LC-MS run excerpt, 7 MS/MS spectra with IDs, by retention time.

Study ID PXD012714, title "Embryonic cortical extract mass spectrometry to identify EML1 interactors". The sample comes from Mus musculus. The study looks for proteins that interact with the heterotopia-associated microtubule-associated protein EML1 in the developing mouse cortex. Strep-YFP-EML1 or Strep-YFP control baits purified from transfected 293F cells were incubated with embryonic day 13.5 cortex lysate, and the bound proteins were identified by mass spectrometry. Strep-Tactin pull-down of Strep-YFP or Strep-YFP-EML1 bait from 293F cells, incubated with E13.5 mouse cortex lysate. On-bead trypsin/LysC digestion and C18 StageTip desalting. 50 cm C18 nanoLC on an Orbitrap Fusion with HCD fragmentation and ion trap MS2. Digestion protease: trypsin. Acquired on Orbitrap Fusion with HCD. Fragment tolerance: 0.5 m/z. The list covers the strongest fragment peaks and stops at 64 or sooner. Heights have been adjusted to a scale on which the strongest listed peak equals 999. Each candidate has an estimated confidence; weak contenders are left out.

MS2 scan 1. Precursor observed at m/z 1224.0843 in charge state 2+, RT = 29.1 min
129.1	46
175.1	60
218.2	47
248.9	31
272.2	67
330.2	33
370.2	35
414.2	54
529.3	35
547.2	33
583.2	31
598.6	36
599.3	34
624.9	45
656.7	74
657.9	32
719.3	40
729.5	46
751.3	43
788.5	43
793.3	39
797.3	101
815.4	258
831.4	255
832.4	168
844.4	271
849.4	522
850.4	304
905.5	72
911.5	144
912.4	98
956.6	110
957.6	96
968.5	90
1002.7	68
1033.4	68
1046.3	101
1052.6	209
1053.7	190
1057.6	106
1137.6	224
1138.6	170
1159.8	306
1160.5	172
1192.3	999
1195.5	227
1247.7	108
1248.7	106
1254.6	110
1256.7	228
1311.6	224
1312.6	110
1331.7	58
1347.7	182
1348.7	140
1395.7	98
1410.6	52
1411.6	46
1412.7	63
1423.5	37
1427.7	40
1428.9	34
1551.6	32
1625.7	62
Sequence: GRPVTM[Oxidation]YM[Oxidation]PKDQVDSYSLEAK - 0.90
Monoisotopic mass: 2446.1508 Da; Share of listed intensity explained: 10%; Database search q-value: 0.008; Protein: Echinoderm microtubule-associated protein-like 1 (Eml1, Q05BC3); Residues: 192-212; Residues the ladder does not order: R2-M8, P9-K10, D11-D14, S15-Y16, S17-E19, A20-K21
Marked peaks: y20^2 (1195.5), y11 (1254.6), y7 (797.3), b8 (968.5), y2 (218.2), y1-H2O (129.1), a7 (793.3), y5-H2O (529.3), y3-NH3 (330.2), y5 (547.2)

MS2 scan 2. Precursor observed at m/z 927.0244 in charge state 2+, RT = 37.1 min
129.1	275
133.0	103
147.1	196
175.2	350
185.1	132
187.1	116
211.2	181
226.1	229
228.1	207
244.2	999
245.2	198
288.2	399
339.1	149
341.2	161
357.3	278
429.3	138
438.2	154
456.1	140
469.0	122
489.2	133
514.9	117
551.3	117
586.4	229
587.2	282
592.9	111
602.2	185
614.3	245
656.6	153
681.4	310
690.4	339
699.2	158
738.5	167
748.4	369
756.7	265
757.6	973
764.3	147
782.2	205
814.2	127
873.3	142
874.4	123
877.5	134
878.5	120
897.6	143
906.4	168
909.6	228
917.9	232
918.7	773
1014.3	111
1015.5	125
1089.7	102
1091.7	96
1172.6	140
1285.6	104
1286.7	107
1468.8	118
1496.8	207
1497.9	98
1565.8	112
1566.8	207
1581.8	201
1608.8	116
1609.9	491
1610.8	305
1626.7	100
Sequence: ARQVLIASHLPSYELR - 0.99
Monoisotopic mass: 1852.0319 Da; Share of listed intensity explained: 22%; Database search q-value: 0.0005; Residues the ladder does not order: A1-R2, Q3-L5, A7-S8, P11-E14
Marked peaks: y2 (288.2), y1 (175.2), b6 (681.4), parent-H2O^2 (917.9), b2 (228.1), b2-NH3 (211.2), b4-NH3 (438.2), b3-NH3 (339.1), y6 (764.3), y10 (1172.6), y7 (877.5), b5-NH3 or y9^2 (551.3), y14-NH3 (1608.8), b14 (1565.8), y8 (1014.3), y11 (1285.6), b10 (1089.7)

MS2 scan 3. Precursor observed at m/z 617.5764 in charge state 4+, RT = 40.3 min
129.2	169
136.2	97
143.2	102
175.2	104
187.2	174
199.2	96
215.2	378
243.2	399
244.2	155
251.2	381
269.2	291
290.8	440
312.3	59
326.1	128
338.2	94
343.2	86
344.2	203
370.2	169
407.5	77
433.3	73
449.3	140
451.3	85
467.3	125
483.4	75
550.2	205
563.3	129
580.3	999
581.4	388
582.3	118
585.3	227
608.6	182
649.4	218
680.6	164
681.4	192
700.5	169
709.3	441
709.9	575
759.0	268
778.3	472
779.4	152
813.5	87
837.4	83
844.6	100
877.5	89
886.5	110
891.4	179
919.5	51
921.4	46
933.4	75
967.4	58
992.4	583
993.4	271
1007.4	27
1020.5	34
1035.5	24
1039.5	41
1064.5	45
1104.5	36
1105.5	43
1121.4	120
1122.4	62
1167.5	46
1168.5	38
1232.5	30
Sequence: LHSLPQHYQGAGAGVNGTVPLTHI - 0.99
Monoisotopic mass: 2466.2768 Da; Share of listed intensity explained: 41%; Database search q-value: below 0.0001; Protein: Transcription factor SOX-1 (Sox1, P53783); Residues: 368-391; Residues the ladder does not order: L1-H2, P5-H7, Y8-Q9, G10-A11, G12-G14, T18-V19, H23-I24
Marked peaks: y5 (580.3), b14^2 (709.3), y5^2 (290.8), y5 iso1 (581.4), b2 (251.2), y2 (269.2), b15^2 (759.0), y3 (370.2), b14-H2O^2 or b21^3 (700.5), b17^3 or y5-NH3 (563.3), b17^2 (844.6), imm(Y) (136.2), b3 (338.2), b7 (813.5), b4 (451.3), y8 (837.4), b7^2 (407.5), y9-H2O (933.4), y4 (483.4), b4-H2O (433.3), b9 (1104.5), b11 (1232.5)

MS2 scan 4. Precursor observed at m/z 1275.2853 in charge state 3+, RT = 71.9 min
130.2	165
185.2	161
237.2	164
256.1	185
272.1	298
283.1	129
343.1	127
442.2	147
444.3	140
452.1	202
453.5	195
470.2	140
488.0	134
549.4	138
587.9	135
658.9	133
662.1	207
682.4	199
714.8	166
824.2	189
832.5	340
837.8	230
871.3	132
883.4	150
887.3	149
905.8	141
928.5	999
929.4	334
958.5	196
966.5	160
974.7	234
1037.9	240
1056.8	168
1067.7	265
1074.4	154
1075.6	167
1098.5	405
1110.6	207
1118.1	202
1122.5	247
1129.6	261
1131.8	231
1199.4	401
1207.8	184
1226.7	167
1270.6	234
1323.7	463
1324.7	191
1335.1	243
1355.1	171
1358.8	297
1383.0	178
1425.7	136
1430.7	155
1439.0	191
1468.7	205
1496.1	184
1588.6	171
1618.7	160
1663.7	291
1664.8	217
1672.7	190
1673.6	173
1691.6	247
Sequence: ALASIYSPDHSSNNFSPSPSTPVGSPQGLPGTSQWPR - 0.90
Monoisotopic mass: 3822.8238 Da; Share of listed intensity explained: 36%; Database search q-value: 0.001; Protein: Transcription factor E2-alpha (Tcf3, P15806); Residues: 333-369; Residues the ladder does not order: A1-L2, I5-F15, P17-T21, V23-G24, G28-L29, P30-W35, P36-R37
Marked peaks: y8 (928.5), y12 (1323.7), y10 (1098.5), y16^2 (832.5), y8 iso1 (929.4), y2 (272.1), y16 or a16 (1663.7), b22^2 (1129.6), b16 (1691.6), y22^2 (1110.6), y12 iso1 (1324.7), b3 (256.1), b24^2 (1207.8), b27-NH3^2 or b27-H2O^2 (1355.1), y11 (1226.7), b2 (185.2), b4 (343.1)

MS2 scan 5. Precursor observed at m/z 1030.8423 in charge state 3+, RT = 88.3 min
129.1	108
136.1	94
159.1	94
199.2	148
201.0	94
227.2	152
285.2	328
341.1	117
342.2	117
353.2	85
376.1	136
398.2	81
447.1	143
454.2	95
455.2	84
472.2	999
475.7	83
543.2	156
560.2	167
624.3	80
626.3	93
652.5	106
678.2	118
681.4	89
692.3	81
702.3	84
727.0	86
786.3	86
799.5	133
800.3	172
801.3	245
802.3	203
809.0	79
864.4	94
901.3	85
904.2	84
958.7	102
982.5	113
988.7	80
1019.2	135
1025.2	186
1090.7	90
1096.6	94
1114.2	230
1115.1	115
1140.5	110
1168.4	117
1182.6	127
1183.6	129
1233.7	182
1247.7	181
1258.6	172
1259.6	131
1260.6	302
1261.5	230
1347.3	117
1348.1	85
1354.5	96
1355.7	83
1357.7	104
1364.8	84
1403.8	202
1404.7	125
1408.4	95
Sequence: FHLDLTHPVEDGIFDSGNFEQFLREK - 0.90
Monoisotopic mass: 3089.4883 Da; Share of listed intensity explained: 35%; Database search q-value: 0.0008; Protein: Ribosomal protein eL22-like 1 (Rpl22l1, Q9D7S7); Residues: 16-41; Residues the ladder does not order: F1-H2, D4-L5, P8-G12, F14-D15, S16-N18, F19-Q21, F22-R24, E25-K26
Marked peaks: b8-H2O^2 (472.2), b2 (285.2), y19^2 (1114.2), y24^2 (1403.8), parent-H2O^3 (1025.2), y20^2 (1182.6), y23^2 (1347.3), y1-H2O (129.1), y11 (1354.5), b24^2 (1408.4), y8 (1096.6), b7 (864.4), b5 (626.3), b12^2 (681.4), b3 (398.2), y5 (692.3), b18-H2O^2 (988.7), y13^2 (809.0)

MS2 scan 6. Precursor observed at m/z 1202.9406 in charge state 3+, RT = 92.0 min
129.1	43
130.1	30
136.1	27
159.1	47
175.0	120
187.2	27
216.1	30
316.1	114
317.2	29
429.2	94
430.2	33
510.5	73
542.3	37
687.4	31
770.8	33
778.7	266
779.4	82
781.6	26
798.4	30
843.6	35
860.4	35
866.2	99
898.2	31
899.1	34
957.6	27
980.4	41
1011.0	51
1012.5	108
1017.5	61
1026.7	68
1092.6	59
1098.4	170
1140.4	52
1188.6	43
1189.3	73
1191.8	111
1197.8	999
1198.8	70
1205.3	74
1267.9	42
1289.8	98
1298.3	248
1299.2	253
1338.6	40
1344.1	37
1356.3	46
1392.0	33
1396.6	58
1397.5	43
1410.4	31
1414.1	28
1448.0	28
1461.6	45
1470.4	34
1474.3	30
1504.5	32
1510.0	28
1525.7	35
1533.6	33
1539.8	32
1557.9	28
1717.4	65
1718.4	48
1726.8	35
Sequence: WELLQQVDTSTRTHNLEPYFESFINNLRR - 0.90
Monoisotopic mass: 3605.8015 Da; Share of listed intensity explained: 27%; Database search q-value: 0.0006; Protein: Keratin, type II cytoskeletal 1 (KRT1, P04264); Residues: 212-240; Residues the ladder does not order: W1-E2, V7-D8, T9-E17, P18-E21, S22-R28
Marked peaks: y12^2 (778.7), y21^2 (1298.3), y1 (175.0), b2 (316.1), b8 (1012.5), y21^3 (866.2), b3 (429.2), y8^2 (510.5), b17^2 (1026.7), b4 (542.3), b3 iso1 (430.2), b6 (798.4), imm(Y) (136.1)

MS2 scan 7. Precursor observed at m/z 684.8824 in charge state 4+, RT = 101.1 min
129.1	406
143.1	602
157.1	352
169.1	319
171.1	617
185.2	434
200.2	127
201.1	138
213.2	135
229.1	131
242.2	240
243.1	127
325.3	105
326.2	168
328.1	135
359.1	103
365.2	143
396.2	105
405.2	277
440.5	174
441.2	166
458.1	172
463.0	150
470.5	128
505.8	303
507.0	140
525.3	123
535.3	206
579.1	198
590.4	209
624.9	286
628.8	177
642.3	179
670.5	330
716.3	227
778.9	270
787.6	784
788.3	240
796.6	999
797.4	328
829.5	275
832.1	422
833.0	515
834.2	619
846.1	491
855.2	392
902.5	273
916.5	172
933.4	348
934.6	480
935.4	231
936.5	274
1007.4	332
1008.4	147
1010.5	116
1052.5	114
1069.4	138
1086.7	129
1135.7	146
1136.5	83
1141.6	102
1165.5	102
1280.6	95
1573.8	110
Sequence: ALRDFLLKEYGGLDVLVNNAGIAFK - 0.98
Monoisotopic mass: 2735.5010 Da; Share of listed intensity explained: 42%; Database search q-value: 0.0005; Protein: Carbonyl reductase [NADPH] 1 (Cbr1, P48758); Residues: 72-96; Residues the ladder does not order: A1-L2, F5-L6, K8-E9, Y10-D14, N18-A20, G21-I22, A23-K25
Marked peaks: b14^2 (796.6), b14-H2O^2 (787.6), y8 (834.2), b3^2 (171.1), b15^2 (846.1), b2 (185.2), y1-H2O (129.1), a2 (157.1), y9 (933.4), b7 (829.5), b16^2 (902.5), b6 (716.3), y5 (535.3), y9-NH3 (916.5), y3 (365.2), b4^2 (229.1), b9 (1086.7), b14-H2O (1573.8), b6^2 (359.1), y21^2 (1141.6)